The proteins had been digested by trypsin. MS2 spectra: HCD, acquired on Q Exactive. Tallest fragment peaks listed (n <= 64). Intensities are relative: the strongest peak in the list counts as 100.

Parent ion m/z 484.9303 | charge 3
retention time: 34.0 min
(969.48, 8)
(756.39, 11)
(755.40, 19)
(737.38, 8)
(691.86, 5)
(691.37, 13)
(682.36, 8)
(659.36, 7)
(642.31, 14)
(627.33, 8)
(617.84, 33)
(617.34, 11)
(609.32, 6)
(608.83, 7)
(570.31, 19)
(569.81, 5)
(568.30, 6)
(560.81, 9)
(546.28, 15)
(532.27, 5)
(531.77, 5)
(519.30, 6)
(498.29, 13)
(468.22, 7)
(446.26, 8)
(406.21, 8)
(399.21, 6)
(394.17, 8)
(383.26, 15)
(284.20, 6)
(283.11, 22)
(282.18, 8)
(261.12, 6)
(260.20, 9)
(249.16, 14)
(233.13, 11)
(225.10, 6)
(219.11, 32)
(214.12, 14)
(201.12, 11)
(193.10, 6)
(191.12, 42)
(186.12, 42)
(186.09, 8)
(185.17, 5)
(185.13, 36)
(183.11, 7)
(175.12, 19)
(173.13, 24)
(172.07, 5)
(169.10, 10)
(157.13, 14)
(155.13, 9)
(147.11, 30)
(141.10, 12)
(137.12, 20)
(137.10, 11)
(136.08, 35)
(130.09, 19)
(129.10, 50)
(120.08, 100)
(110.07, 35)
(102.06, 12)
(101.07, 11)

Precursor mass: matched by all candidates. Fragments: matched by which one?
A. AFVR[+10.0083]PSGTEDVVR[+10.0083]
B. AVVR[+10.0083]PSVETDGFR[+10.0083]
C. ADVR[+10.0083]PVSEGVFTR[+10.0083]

Answer: A (AFVR[+10.0083]PSGTEDVVR[+10.0083]). b and y ions that find a matching peak: 10 for A, 2 for B and 2 for C.

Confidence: 99%
Peak identities: 185.13 y1; 284.20 y2; 383.26 y3; 498.29 y4; 627.33 y5; 969.48 y9; 568.30 y10++; 617.84 y11++; 691.37 y12++; 219.11 b2; 609.32 y5-H2O; 608.83 y11-H2O++; 682.36 y12-H2O++; 191.12 a2; 102.06 immonium E; 120.08 immonium F